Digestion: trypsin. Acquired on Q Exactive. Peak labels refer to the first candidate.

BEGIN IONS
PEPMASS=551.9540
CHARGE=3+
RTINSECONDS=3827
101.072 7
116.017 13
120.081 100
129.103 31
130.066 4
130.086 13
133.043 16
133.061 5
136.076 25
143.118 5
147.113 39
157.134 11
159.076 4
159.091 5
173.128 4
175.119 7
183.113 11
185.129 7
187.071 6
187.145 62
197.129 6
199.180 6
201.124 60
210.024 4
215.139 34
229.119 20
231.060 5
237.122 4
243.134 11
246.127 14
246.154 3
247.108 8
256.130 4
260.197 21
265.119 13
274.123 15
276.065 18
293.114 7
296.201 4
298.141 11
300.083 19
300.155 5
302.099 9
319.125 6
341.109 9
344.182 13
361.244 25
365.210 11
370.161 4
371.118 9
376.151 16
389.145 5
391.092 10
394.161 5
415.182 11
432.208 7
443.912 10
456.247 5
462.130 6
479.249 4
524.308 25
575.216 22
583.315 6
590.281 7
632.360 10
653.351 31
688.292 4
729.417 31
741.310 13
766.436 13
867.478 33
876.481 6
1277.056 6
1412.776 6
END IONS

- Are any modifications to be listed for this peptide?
  Yes. Mods: carbamidomethylation on C5.

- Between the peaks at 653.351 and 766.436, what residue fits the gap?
  Delta = 113.085; match: leucine or isoleucine (L/I) (residue mass 113.084).

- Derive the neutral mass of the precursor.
  That works out to 1652.840 Da: (m/z − 1.00728) × 3.

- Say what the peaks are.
  y1 147.113, y2 260.197, y3 361.244, y4 524.308, y5 653.351, y6 766.436, y7 867.478, b2 185.129, b3 300.155, b4 415.182, b5 575.216, b6 688.292, y1-H2O 129.103, y1-NH3 130.086, a2 157.134, int. ADD 302.099, int. TLE 344.182, int. EYT-H2O 376.151, int. DDC[Carbamidomethyl] 391.092, int. EYT 394.161, int. ADDC[Carbamidomethyl] 462.130, imm C(cam) 133.043, imm Y 136.076

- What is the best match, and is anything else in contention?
    IADDC[Carbamidomethyl]LVTLEYTLK | high, 99%